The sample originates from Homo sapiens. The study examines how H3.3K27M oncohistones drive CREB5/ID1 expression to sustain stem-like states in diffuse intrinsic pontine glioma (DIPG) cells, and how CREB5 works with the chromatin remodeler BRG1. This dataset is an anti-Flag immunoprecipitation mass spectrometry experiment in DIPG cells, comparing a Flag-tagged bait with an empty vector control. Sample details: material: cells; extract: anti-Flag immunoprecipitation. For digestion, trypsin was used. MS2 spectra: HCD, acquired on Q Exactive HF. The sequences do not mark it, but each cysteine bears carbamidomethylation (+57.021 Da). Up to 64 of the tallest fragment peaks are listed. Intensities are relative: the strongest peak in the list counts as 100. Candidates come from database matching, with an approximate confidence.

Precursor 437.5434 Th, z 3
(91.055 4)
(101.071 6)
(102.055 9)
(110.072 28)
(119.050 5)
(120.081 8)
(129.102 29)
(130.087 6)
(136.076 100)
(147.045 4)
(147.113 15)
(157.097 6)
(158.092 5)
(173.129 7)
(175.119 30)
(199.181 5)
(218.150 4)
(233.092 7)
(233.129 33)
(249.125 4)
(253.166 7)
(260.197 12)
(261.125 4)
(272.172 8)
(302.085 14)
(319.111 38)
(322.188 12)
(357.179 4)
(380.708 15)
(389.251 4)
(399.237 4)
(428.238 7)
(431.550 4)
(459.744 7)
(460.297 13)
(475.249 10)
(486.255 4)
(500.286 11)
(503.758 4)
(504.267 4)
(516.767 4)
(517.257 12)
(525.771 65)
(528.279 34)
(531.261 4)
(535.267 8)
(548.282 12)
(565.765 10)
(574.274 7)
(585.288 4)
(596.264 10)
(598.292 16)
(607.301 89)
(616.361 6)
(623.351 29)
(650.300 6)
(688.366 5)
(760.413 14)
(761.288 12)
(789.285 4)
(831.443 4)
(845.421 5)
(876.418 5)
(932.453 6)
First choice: YNDSAHYALTR, 99%
Elemental formula: C57H83N17O19
Monoisotopic mass: 1309.6051 Da
Precursor mass error: +2.5 ppm
Cleavages seen: 8 of 10
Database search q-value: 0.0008
Protein: Cytoplasmic FMR1-interacting protein 1 (CYFIP1, Q7L576)
Position in protein: 671-681
Organism: Homo sapiens
Precursor neutral mass: 1309.608 Da
Termini: one end was not made by the enzyme
Residues whose order the peaks leave open: Y7-A8, L9-T10
Fragment ions: {"175.119": "y1", "389.251": "y3", "623.351": "y5", "760.413": "y6", "380.708": "y6^2", "831.443": "y7", "459.744": "y8^2", "517.257": "y9^2", "574.274": "y10^2", "158.092": "y1-NH3", "565.765": "y10-NH3^2", "110.072": "imm. H", "136.076": "imm. Y"}